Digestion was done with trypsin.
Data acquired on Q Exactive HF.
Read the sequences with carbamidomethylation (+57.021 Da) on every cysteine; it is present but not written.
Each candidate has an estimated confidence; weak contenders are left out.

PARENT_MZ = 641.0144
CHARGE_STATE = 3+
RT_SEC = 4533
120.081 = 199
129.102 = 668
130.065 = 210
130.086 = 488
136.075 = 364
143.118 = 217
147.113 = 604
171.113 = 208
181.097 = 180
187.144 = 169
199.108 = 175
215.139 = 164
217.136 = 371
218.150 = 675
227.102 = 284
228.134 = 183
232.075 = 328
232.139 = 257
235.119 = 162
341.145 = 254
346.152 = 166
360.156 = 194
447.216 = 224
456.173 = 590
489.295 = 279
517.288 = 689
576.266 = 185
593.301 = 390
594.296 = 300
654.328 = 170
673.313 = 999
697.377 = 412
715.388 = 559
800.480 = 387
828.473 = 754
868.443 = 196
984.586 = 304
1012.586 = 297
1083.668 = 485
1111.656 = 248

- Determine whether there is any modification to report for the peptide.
  No.

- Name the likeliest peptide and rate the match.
  RGFGVPTLIAVHPENDAK
Posterior probability: 0.99
Next best: none in contention

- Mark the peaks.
  120.081 = imm. F, 129.102 = y1-H2O, 130.086 = y1-NH3, 143.118 = AV-CO internal, 147.113 = y1, 171.113 = AV internal, 181.097 = PT-H2O internal, 187.144 = TL-CO internal, 199.108 = PT internal, 215.139 = TL internal, 218.150 = y2, 227.102 = PE internal, 235.119 = HP internal, 341.145 = PEN internal, 447.216 = y4, 456.173 = PEND internal, 489.295 = a5, 517.288 = b5, 576.266 = y5, 673.313 = y6, 697.377 = b7-H2O, 715.388 = b7, 800.480 = a8, 828.473 = b8, 1012.586 = b10, 1083.668 = a11, 1111.656 = b11

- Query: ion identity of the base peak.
  The ion y6 gives the peak at m/z 673.313; it corresponds to the last 6 residues (PENDAK), charge 1+.

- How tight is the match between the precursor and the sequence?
  Compared with the calculated m/z (641.0145), the error amounts to -0.2 ppm.

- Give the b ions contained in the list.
  b5, b7, b8, b10 and b11.